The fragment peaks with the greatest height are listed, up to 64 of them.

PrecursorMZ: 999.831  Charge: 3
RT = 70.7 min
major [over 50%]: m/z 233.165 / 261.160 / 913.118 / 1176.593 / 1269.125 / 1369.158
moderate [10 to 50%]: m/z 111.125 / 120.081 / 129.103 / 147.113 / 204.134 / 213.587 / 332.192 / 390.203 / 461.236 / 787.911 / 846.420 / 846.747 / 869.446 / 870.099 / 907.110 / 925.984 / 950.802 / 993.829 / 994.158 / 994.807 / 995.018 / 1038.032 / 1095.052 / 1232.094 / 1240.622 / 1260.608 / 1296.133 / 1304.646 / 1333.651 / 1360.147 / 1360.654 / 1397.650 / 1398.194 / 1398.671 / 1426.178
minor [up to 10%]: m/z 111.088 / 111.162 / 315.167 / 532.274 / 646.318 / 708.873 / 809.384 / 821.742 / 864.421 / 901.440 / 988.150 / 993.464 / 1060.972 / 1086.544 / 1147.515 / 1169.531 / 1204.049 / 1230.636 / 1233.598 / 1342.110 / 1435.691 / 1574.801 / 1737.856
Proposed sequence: FIEAGQYNSHLYGTSVQSVREVAEQGK - confident
Mods: none | Share of listed intensity explained: 76% | Bond coverage: 18 of 26 | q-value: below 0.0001 | From protein: Disks large homolog 4 (Dlg4, Q62108) | Residues: 598-624 | Species: Mus musculus | Order not shown by the fragments: S9-H10, G13-T14, S15-V16, Q17-V22
Annotation:
* 120.081 = imm F
* 129.103 = y(1)-H2O
* 147.113 = y(1)
* 204.134 = y(2)
* 233.165 = a(2)
* 261.160 = b(2)
* 315.167 = y(3)-NH3
* 332.192 = y(3)
* 390.203 = b(3)
* 461.236 = b(4)
* 532.274 = y(5)
* 646.318 = b(6)
* 708.873 = y(13) 2+
* 787.911 = y(15) 2+
* 809.384 = b(7)
* 869.446 = y(16) 2+
* 870.099 = y(24) 3+
* 925.984 = y(17) 2+
* 950.802 = y(26) 3+
* 993.829 = precursor-H2O 3+
* 994.158 = precursor-NH3 3+
* 1038.032 = y(19) 2+
* 1086.544 = y(20)-NH3 2+
* 1095.052 = y(20) 2+
* 1147.515 = b(10)
* 1176.593 = y(21) 2+
* 1230.636 = y(11)
* 1232.094 = y(22)-NH3 2+
* 1233.598 = b(22) 2+
* 1240.622 = y(22) 2+
* 1260.608 = b(11)
* 1269.125 = b(23) 2+
* 1296.133 = y(24)-NH3 2+
* 1304.646 = y(24) 2+
* 1333.651 = b(24) 2+
* 1360.147 = y(25)-H2O 2+
* 1360.654 = y(25)-NH3 2+
* 1369.158 = y(25) 2+
* 1397.650 = b(25) 2+
* 1426.178 = b(26) 2+
* 1574.801 = y(15)
* 1737.856 = y(16)

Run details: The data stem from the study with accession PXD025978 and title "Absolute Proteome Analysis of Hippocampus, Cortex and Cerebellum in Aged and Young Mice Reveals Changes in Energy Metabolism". Taxonomy: Mus musculus. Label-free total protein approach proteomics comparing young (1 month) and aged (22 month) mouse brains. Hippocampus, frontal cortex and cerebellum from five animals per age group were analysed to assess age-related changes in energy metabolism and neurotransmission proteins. Sample conditions: strain: C57BL/10J; extract: SDS lysate, MED FASP LysC and trypsin digest. Cleavage enzyme: trypsin. Precursors were fragmented using HCD; instrument: Q Exactive HF.